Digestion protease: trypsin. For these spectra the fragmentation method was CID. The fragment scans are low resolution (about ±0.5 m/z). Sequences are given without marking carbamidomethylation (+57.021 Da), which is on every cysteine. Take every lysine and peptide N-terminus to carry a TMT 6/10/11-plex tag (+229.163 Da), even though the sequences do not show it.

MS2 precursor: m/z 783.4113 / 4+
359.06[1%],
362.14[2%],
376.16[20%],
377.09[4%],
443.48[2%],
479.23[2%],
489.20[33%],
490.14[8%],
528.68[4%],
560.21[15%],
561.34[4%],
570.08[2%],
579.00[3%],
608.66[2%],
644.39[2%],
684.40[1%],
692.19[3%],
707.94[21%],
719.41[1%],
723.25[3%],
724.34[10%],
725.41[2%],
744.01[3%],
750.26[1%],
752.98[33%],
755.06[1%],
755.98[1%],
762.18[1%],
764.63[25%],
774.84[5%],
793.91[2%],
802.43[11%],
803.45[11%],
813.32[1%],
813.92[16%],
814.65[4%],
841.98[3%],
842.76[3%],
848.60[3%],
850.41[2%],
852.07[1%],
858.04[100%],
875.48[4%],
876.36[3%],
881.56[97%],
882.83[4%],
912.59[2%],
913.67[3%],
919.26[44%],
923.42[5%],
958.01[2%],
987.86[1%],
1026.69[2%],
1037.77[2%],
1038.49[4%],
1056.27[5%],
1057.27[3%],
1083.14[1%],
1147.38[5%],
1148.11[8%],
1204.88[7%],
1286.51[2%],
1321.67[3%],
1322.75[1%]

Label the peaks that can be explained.
376.16 → y1
489.20 → y2
560.21 → y3
723.25 → y4
608.66 → y8++
644.39 → y9++
724.34 → y10++
752.98 → y11++
802.43 → y12++
923.42 → y14++
1056.27 → b8
707.94 → b11++
764.63 → b12++
813.92 → b13++
1147.38 → b19++
881.56 → y22-H2O+++ or b22+++
919.26 → y23-H2O+++ or b23+++
377.09 → y1 isotope
490.14 → y2 isotope
561.34 → y3 isotope
1057.27 → b8 isotope

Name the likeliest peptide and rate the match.
QLGDNEAVTQEIVGCAHLENYALK (prob. 99%)

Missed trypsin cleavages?
None were missed.

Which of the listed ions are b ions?
b8, b11, b12, b13 and b19.